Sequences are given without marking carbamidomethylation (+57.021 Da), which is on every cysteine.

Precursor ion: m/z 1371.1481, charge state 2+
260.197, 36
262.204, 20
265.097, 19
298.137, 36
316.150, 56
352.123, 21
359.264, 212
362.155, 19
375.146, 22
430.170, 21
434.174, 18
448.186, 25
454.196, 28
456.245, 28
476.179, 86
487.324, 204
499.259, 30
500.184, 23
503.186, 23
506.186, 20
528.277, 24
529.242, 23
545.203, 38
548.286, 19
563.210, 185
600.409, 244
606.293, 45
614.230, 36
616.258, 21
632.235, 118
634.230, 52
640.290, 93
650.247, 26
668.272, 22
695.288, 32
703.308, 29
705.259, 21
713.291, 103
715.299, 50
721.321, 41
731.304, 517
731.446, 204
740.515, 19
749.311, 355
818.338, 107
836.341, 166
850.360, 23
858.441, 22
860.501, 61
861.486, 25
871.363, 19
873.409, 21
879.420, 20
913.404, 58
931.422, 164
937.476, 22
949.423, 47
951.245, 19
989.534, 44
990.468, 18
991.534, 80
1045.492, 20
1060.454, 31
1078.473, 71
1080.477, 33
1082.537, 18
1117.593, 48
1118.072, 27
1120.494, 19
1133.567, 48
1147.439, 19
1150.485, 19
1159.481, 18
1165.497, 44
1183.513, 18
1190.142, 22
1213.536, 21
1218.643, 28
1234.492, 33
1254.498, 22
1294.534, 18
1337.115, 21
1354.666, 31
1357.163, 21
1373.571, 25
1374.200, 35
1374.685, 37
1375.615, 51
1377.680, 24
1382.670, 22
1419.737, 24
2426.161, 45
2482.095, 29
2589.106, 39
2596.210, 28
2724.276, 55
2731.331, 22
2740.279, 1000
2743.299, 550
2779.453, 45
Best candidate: DSICSSVSLESSAAETQEEMLQVLK
Conf.: confident
Modified residues: only the fixed ones
Precursor error: +1.2 ppm
Cleavages seen: 18 of 24
Protein's organism: Homo sapiens
Observed mass: 2740.282 Da
Stretches of unproven order: D1-I3, S12-E15, L24-K25
Peaks accounted for:
* 260.197 = y2
* 298.137 = b3-H2O
* 316.150 = b3
* 359.264 = y3
* 448.186 = a4
* 476.179 = b4
* 487.324 = y4
* 545.203 = b5-H2O
* 563.210 = b5
* 600.409 = y5
* 632.235 = b6-H2O
* 650.247 = b6
* 721.321 = a7
* 731.304 = b7-H2O
* 731.446 = y6
* 749.311 = b7
* 818.338 = b8-H2O
* 836.341 = b8
* 860.501 = y7
* 931.422 = b9-H2O
* 949.423 = b9
* 989.534 = y8
* 1060.454 = b10-H2O
* 1078.473 = b10
* 1117.593 = y9
* 1133.567 = y21^2
* 1165.497 = b11
* 1218.643 = y10
* 2426.161 = y22
* 2482.095 = b23

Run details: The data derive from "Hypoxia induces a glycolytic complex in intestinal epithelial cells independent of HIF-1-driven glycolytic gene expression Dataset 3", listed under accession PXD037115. The sample originates from Homo sapiens. Sample details: strain: Caco-2; material: cells. Digested with trypsin. Run on Q Exactive. These are deconvoluted peaks, so an ion of higher charge, the precursor included, can appear at its 1+ m/z.